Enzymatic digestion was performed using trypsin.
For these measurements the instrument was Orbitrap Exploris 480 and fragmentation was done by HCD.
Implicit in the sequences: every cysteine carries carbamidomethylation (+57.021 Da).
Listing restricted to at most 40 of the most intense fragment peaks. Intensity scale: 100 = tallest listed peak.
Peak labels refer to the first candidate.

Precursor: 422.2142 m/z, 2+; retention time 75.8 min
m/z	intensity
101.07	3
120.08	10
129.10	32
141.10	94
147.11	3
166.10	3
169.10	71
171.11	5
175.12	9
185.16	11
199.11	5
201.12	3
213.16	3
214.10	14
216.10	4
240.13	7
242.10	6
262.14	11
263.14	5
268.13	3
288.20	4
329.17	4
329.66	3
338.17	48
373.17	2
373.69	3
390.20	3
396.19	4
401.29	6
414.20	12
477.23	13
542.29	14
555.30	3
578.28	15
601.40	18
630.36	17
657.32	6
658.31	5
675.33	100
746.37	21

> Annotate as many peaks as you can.
- 101.07: imm Q
- 141.10: a2
- 169.10: b2
- 171.11: int(PT-CO)
- 199.11: int(PT)
- 216.10: int(SQ)
- 262.14: y2
- 329.17: y6-H2O(2+)
- 329.66: y6-NH3(2+)
- 338.17: y6(2+)
- 373.17: y3-NH3
- 373.69: y7(2+)
- 390.20: y3
- 414.20: int(PTSQ)
- 477.23: y4
- 542.29: int(PTSQK)
- 578.28: y5
- 657.32: y6-H2O
- 658.31: y6-NH3
- 675.33: y6
- 746.37: y7

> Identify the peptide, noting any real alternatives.
PAPTSQKD
Conf.: 0.99

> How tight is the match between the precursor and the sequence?
The theoretical m/z is 422.2140, which gives an error of +0.5 ppm.